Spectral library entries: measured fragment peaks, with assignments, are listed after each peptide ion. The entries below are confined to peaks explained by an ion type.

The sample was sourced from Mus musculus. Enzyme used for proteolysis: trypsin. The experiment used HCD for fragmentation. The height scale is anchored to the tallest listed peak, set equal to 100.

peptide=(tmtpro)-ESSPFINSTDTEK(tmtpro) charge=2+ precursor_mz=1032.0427
[
305.214 : 28% [whole tag]
434.257 : 81% [b1]
451.320 : 73% [y1]
521.289 : 50% [b2]
580.326 : 29% [a3]
580.364 : 24% [y2]
590.310 : 19% [b3-H2O]
608.322 : 97% [b3]
681.410 : 94% [y3]
796.436 : 34% [y4]
824.447 : 30% [a5]
852.443 : 90% [b5]
897.483 : 26% [y5]
937.528 : 22% [a6]
965.526 : 75% [b6]
984.516 : 53% [y6]
1023.040 : 49% [p-H2O++]
1079.567 : 39% [b7]
1098.559 : 100% [y7]
1211.643 : 42% [y8]
1382.677 : 64% [b10]
1455.768 : 100% [y10]
1542.808 : 24% [y11]
1612.772 : 41% [b12]
1629.834 : 44% [y12]
]
Conf.: 99%

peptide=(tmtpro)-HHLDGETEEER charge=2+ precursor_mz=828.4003
[
158.092 : 3% [y1-NH3]
175.119 : 24% [y1]
223.155 : 3% [int(HL-CO)]
251.150 : 3% [int(HL)]
287.135 : 2% [y2-NH3]
304.161 : 24% [y2]
305.214 : 8% [whole tag]
366.176 : 2% [int(HLD)]
414.278 : 18% [a1]
433.204 : 8% [y3]
442.273 : 38% [b1]
497.256 : 2% [b6++]
551.337 : 5% [a2]
579.332 : 18% [b2]
607.767 : 3% [y10++]
612.301 : 2% [b8++]
663.293 : 16% [y5]
664.419 : 3% [a3]
676.824 : 5% [b9++]
692.416 : 10% [b3]
741.344 : 3% [b10++]
807.443 : 37% [b4]
819.394 : 19% [p-H2O++]
831.345 : 2% [y7-H2O]
849.357 : 100% [y7]
864.466 : 2% [b5]
947.358 : 2% [y8-NH3]
964.384 : 22% [y8]
993.505 : 7% [b6]
1077.469 : 25% [y9]
1196.514 : 2% [y10-H2O]
1197.508 : 3% [y10-NH3]
1214.527 : 51% [y10]
1223.597 : 6% [b8]
1352.641 : 11% [b9]
1481.679 : 12% [b10]
]
Conf.: 99%

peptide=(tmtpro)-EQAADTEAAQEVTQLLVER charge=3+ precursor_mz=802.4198
[
143.081 : 7% [int(AA)]
175.119 : 45% [y1]
199.071 : 14% [int(DT-H2O)]
200.103 : 16% [int(QA)]
201.123 : 6% [int(VT)]
213.087 : 11% [int(TE-H2O)]
217.082 : 6% [int(DT)]
229.118 : 6% [int(EV)]
230.113 : 13% [int(TQ)]
231.097 : 12% [int(TE)]
240.098 : 6% [int(QE-H2O)]
258.108 : 26% [int(QE)]
271.140 : 8% [int(QAA)]
302.134 : 7% [int(TEA)]
304.161 : 40% [y2]
329.145 : 13% [int(AQE)]
343.197 : 6% [int(TQL)]
357.176 : 6% [int(QEV)]
403.230 : 55% [y3]
434.257 : 18% [b1]
516.313 : 34% [y4]
562.316 : 39% [b2]
598.834 : 8% [y10-H2O++]
629.397 : 33% [y5]
633.353 : 67% [b3]
704.390 : 62% [b4]
757.456 : 32% [y6]
819.417 : 77% [b5]
858.503 : 100% [y7]
902.454 : 18% [b6-H2O]
920.464 : 27% [b6]
957.572 : 84% [y8]
1031.496 : 7% [b7-H2O]
1049.507 : 50% [b7]
1068.604 : 8% [y9-H2O]
1086.614 : 77% [y9]
1120.543 : 50% [b8]
1191.581 : 51% [b9]
1197.648 : 17% [y10-NH3]
1214.672 : 53% [y10]
1268.687 : 7% [y11-NH3]
1285.712 : 35% [y11]
1319.641 : 11% [b10]
1356.748 : 19% [y12]
1448.684 : 7% [b11]
]
Conf.: 99%

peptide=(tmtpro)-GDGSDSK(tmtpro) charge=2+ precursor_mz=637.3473
[
305.214 : 18% [whole tag]
362.236 : 11% [b1]
451.321 : 27% [y1]
477.263 : 63% [b2]
534.284 : 5% [b3]
538.352 : 100% [y2]
621.315 : 6% [b4]
628.342 : 20% [p-H2O++]
653.379 : 13% [y3]
718.332 : 4% [b5-H2O]
736.343 : 99% [b5]
740.410 : 6% [y4]
797.432 : 76% [y5]
912.459 : 18% [y6]
]
Conf.: 99%